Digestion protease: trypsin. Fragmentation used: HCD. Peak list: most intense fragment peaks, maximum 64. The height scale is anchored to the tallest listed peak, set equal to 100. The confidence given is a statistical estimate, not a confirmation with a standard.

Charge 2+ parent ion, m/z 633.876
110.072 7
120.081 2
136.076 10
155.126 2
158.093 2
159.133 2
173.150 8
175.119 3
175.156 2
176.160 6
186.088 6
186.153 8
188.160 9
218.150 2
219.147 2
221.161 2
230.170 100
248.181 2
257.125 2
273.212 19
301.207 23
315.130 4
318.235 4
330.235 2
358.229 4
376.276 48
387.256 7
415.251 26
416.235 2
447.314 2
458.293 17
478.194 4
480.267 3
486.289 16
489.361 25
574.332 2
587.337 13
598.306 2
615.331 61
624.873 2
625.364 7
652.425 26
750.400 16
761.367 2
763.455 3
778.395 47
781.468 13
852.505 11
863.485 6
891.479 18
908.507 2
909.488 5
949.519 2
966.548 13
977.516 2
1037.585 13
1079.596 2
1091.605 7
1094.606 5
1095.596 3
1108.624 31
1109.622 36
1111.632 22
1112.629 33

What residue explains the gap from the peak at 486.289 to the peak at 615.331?
Here the gap is 129.042, a match for glutamate (E) with its residue mass of 129.043.

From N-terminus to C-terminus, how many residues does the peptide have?
7 residues long.

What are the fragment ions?
136.076: immonium Y | 158.093: int(NA-CO) | 186.088: int(NA) | 230.170: whole tag | 273.212: a1 | 301.207: b1 | 315.130: int(NAE) | 376.276: y1 | 387.256: a2 | 415.251: b2 | 458.293: a3 | 478.194: int(NAEY) | 486.289: b3 | 489.361: y2 | 587.337: a4 | 598.306: b4-NH3 | 615.331: b4 | 624.873: precursor-H2O^2+ | 625.364: precursor-NH3^2+ | 652.425: y3 | 750.400: a5 | 761.367: b5-NH3 | 763.455: y4-H2O | 778.395: b5 | 781.468: y4 | 852.505: y5 | 863.485: a6 | 891.479: b6 | 949.519: y6-NH3 | 966.548: y6

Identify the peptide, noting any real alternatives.
1. [TMT6plex]-ANAEYIK[TMT6plex]	0.99